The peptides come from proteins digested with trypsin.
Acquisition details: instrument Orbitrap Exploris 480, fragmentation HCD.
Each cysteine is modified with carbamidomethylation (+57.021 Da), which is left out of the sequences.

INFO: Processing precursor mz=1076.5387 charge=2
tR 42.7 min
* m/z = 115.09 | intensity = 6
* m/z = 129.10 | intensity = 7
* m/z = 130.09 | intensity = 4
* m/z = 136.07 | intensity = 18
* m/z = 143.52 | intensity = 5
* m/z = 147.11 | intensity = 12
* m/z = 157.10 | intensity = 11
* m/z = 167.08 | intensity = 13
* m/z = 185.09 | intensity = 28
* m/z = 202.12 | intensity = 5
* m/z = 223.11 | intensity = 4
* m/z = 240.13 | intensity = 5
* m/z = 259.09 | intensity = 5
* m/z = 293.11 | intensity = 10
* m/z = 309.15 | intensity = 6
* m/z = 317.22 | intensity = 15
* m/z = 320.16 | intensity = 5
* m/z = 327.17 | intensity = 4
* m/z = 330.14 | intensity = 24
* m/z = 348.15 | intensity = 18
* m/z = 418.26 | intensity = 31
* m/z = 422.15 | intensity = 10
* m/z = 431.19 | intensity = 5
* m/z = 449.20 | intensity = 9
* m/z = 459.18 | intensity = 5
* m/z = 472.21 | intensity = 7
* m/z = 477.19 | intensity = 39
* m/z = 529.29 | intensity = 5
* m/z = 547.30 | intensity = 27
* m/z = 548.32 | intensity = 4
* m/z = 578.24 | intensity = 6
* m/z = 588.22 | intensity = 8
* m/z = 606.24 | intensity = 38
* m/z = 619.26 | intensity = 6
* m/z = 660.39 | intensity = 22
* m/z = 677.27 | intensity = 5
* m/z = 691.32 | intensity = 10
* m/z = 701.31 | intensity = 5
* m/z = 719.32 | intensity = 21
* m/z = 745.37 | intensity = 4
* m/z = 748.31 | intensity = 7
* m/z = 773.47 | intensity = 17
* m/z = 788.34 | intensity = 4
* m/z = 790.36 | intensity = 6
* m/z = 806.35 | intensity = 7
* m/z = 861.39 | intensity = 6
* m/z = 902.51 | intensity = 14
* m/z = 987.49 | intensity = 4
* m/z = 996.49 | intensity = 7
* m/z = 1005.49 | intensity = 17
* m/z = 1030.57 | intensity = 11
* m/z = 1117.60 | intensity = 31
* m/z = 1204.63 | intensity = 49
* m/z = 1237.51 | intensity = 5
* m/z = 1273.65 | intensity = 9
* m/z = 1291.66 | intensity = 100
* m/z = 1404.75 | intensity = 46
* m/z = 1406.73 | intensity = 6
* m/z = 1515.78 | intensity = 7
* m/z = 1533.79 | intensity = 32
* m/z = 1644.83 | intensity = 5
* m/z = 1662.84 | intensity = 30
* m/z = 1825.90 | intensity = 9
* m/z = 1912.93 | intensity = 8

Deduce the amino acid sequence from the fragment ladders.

The neutral mass is 2151.063 Da for the 2+ precursor at m/z 1076.5387.

From a start of water plus a proton (19.018), the y ions read from the C-terminal end:
y1 147.11: +128.09 = K
y3 317.22: +170.11 = a gap (could be A + V, or G + L/I, in either order)
y4 418.26: +101.04 = T
y5 547.30: +129.04 = E
y6 660.39: +113.09 = L/I
y7 773.47: +113.08 = L/I
y8 902.51: +129.04 = E
y9 1030.57: +128.06 = Q
y10 1117.60: +87.03 = S
y11 1204.63: +87.03 = S
y12 1291.66: +87.03 = S
y13 1404.75: +113.09 = L/I
y14 1533.79: +129.04 = E
y15 1662.84: +129.05 = E
y16 1825.90: +163.06 = Y
y17 1912.93: +87.03 = S
Going from the last y ion to the whole peptide (MH+): 239.14 = an unresolved gap

b ladder (N-terminus first), start = proton (1.007):
b? 240.13: +239.12 = an unresolved gap
b? 327.17: +87.04 = S
b? 619.26: +292.09 = a gap (could be E + Y, in either order)
b? 748.31: +129.05 = E
b? 861.39: +113.08 = L/I

So far the sequence reads <gap 239.12>SYEELSSSQELLET<gap 170.11>K, with masses in place of the unread parts. Any L could be I.

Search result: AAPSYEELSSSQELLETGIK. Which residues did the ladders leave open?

AAP weighs 239.127, for the gap of 239.12.
GI weighs 170.106, for the gap of 170.11.
Calculated mass 2151.058 Da; observed 2151.063 Da.

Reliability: very strong
Interpreted peaks: {"147.11": "y1", "317.22": "y3", "418.26": "y4", "547.30": "y5", "660.39": "y6", "773.47": "y7", "902.51": "y8", "1030.57": "y9", "1117.60": "y10", "1204.63": "y11", "1291.66": "y12", "1404.75": "y13", "1533.79": "y14", "1662.84": "y15", "1825.90": "y16", "1912.93": "y17", "1005.49": "y18(2+)", "240.13": "b3", "327.17": "b4", "619.26": "b6", "748.31": "b7", "861.39": "b8", "129.10": "y1-H2O", "130.09": "y1-NH3", "529.29": "y5-H2O", "1273.65": "y12-H2O", "1515.78": "y14-H2O", "1644.83": "y15-H2O", "996.49": "y18-H2O(2+)", "309.15": "b4-H2O", "472.21": "b5-H2O", "115.09": "a2", "157.10": "int PS-CO", "167.08": "int PS-H2O", "185.09": "int PS", "259.09": "int EE", "293.11": "int YE", "330.14": "int PSY-H2O", "348.15": "int PSY", "422.15": "int YEE", "477.19": "int PSYE", "606.24": "int PSYEE", "719.32": "int PSYEEL", "136.07": "Y immonium"}